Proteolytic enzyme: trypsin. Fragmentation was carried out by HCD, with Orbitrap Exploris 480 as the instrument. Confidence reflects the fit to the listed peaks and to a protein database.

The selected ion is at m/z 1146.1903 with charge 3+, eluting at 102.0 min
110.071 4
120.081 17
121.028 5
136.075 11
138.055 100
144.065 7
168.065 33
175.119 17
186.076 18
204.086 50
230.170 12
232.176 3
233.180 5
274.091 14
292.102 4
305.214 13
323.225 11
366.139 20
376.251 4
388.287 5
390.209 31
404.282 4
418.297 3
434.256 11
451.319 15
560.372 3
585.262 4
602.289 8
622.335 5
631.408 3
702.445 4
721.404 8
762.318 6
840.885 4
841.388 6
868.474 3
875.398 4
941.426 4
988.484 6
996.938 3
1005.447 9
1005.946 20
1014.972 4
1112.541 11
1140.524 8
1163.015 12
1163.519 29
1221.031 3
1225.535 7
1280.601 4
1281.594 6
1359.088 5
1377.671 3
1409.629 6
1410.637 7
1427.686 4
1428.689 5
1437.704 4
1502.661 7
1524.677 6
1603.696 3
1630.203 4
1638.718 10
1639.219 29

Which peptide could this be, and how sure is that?
(+304.21)-ESTVFEDLSDEAERDEYELLC(+57.02)PDNTR
Probability correct: 99%
Runners-up: none

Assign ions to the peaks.
imm F 120.081, imm Y 136.075, y1 175.119, intact tag 305.214, y3 390.209, b1 434.256, y5-17 585.262, y5 602.289, b3 622.335, b4 721.404, y6 762.318, y13^2 840.885, y13^2 isotope 841.388, b5 868.474, y7 875.398, y8 988.484, y16-17^2 996.938, y16^2 1005.447, y16^2 isotope 1005.946, b7 1112.541, precursor-17^3 1140.524, y19^2 1163.015, y19^2 isotope 1163.519, y10 1280.601, b19^2 1281.594, y11 1409.629, y11 isotope 1410.637, b10 1427.686, b10 isotope 1428.689

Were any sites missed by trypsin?
Cleavage was missed after R14, for a total of 1.

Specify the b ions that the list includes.
b1, b3, b4, b5, b7, b10 and b19.

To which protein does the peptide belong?
Lactotransferrin (LTF, P02788), residues 230 to 255.